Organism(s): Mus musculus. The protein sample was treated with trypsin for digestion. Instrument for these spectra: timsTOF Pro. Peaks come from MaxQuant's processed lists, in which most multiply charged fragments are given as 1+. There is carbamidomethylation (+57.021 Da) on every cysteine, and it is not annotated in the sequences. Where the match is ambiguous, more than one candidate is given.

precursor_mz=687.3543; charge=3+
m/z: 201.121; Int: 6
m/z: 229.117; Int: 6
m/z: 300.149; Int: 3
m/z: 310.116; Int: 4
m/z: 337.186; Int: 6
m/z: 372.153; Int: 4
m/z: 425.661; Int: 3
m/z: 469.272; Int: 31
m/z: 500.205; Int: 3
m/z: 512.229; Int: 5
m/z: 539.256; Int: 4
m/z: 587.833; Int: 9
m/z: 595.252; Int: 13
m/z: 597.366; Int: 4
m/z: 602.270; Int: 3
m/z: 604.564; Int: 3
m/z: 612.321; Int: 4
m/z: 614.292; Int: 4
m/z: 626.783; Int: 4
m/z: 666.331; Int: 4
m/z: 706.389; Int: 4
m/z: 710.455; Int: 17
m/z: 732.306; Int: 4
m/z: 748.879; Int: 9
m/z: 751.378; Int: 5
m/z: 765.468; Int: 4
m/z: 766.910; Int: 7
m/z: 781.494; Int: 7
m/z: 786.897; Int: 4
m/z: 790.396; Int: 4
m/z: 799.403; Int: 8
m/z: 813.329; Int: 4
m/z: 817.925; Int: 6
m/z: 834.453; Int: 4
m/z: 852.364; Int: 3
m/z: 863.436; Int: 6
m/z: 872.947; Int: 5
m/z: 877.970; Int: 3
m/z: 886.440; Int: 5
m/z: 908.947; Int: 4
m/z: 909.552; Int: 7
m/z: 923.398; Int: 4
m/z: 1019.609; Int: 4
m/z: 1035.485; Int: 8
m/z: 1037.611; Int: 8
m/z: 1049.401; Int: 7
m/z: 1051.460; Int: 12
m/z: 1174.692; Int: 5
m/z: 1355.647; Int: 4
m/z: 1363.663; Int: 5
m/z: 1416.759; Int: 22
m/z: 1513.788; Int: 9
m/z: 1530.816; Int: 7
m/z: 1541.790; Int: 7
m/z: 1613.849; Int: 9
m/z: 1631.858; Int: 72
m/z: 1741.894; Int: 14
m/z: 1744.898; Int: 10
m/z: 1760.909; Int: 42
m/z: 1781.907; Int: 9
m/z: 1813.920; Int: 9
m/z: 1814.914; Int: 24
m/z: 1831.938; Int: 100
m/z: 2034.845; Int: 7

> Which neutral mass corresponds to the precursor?
The value is 2059.041 Da, the product of (m/z − 1.00728) and 3.

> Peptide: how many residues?
Number of residues: 18.

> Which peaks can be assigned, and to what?
469.272 (y4) | 597.366 (y5) | 710.455 (y6) | 781.494 (y7) | 909.552 (y8) | 1037.611 (y9) | 587.833 (y10(2+)) | 1416.759 (y12) | 1530.816 (y13) | 1631.858 (y14) | 1760.909 (y15) | 1831.938 (y16) | 229.117 (b2) | 512.229 (b9(2+)) | 908.947 (b16(2+)) | 1513.788 (y13-17) | 1613.849 (y14-18) | 1813.920 (y16-18) | 1814.914 (y16-17) | 201.121 (a2)

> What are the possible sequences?
DLAETNNQHQQALKPQPK
Match confidence: 99%

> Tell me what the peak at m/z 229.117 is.
At m/z 229.117: b2, corresponding to the first 2 residues (DL), charge 1+.

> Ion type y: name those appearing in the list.
y4, y5, y6, y7, y8, y9, y10, y12, y13, y14, y15 and y16.

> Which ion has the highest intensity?
The signal at m/z 1831.938 corresponds to y16, namely the last 16 residues (AETNNQHQQALKPQPK), charge 1+.